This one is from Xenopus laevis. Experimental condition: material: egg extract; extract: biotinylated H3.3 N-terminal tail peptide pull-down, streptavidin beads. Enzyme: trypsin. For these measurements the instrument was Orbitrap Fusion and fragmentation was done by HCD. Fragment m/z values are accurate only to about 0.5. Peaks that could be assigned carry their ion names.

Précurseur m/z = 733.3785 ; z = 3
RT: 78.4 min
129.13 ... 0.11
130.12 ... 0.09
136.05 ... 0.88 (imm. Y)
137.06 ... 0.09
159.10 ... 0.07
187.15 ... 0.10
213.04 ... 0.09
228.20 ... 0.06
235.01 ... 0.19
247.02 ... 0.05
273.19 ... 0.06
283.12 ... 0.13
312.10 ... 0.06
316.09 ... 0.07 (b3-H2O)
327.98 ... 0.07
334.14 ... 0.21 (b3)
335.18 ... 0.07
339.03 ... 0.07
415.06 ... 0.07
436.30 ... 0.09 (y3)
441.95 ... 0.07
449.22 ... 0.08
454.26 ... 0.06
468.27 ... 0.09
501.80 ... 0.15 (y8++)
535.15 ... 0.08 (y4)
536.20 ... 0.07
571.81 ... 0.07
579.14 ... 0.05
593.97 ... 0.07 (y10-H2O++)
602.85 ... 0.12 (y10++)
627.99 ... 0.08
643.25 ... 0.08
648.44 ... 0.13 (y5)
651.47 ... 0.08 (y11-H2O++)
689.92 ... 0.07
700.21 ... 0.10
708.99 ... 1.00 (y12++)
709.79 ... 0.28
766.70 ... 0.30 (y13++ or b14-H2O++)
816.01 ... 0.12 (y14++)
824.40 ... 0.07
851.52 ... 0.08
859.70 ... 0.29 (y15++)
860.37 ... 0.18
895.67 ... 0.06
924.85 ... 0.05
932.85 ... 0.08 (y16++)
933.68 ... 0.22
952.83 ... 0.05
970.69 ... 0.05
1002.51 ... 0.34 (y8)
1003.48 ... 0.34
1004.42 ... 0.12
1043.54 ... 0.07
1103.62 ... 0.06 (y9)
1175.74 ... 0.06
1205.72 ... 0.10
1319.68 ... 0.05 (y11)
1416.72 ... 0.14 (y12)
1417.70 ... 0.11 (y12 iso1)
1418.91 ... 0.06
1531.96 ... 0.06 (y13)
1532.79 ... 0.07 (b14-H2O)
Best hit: LGYFSVDPDTTPEKIVFNR
P(correct): 99%
Mods: none | Precursor error: +3.7 ppm | Source protein: Glutamine--tRNA ligase (MGC69128, Q6PF26) | Position in protein: 743-761 | Taxon: Xenopus laevis | Residues the ladder does not order: L1-Y3, P12-K14, F17-R19